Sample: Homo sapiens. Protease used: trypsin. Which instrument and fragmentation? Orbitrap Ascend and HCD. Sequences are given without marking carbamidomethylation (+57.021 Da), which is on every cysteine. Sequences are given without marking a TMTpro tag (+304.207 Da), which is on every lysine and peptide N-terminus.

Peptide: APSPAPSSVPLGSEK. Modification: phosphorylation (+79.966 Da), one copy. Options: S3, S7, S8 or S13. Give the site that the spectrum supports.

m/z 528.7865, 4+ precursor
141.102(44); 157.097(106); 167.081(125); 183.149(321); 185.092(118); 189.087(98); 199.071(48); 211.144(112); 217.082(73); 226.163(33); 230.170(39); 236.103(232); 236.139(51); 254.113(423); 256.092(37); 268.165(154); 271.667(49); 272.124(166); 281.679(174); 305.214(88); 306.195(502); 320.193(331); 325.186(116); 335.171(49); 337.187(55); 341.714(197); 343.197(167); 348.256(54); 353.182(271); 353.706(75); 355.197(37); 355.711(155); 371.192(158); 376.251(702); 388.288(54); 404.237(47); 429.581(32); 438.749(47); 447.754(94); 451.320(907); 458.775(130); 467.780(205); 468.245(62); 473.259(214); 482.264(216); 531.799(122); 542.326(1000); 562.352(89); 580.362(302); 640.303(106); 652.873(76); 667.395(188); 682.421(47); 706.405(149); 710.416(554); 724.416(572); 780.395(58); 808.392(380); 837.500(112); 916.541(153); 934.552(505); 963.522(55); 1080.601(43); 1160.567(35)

The site is S3, and the peptide is written APS[Phospho]PAPSSVPLGSEK. S3 fits b3 at 640.303, y10^2 at 652.873 and b5 at 808.392; the alternative, S7, fails to. ion(s): b3 at 640.303, y10^2 at 652.873 and b5 at 808.392 | fits: S3 | does not fit: S8. The fragment evidence, y4 at 724.416, b5 at 808.392 and y6 at 934.552, agrees with S3 but not with S13.

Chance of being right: 99%
Assignments:
- int(PS-CO), 157.097
- int(PS-H2O), 167.081
- int(PL-CO), 183.149
- int(PS), 185.092
- int(SE-CO), 189.087
- int(SE-H2O), 199.071
- int(PL), 211.144
- int(SE), 217.082
- y1^2, 226.163
- int(PSS-H2O), 254.113
- int(PLG), 268.165
- int(PSS), 272.124
- y2-H2O^2, 281.679
- tag ion, 305.214
- a1, 348.256
- int(PAPS), 353.182
- y4-H2O^2, 353.706
- int(PLGS), 355.197
- int(PSSV), 371.192
- b1, 376.251
- y1, 451.320
- y6-H2O^2, 458.775
- y6^2, 467.780
- int(PSSVP), 468.245
- b3-H3PO4, 542.326
- y2-H2O, 562.352
- y2, 580.362
- b3, 640.303
- y10^2, 652.873
- y3, 667.395
- y4-H2O, 706.405
- b5-H3PO4, 710.416
- y4, 724.416
- a5, 780.395
- b5, 808.392
- y5, 837.500
- y6-H2O, 916.541
- y6, 934.552
- b9-H3PO4, 1080.601
- b9-H2O, 1160.567